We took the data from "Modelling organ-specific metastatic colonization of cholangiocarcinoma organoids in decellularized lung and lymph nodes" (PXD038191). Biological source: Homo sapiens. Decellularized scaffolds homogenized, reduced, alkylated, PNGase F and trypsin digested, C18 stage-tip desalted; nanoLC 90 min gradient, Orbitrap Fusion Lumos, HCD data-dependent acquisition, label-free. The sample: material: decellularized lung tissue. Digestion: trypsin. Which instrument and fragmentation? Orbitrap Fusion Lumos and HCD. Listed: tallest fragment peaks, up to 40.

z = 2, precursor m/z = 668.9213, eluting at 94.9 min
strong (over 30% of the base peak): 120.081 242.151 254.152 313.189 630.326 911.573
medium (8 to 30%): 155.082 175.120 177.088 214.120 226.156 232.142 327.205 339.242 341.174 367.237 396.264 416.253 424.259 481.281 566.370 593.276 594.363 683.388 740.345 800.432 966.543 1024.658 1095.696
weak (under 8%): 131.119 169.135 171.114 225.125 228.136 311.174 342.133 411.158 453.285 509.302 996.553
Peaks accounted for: {"y8": 911.57, "b3": 313.19, "b2": 242.15, "y10": 1095.70, "y1": 175.12, "y9": 1024.66, "b2-NH3": 225.13}
Top candidate: IQALPSVLINIR
Estimated confidence: fair, 80%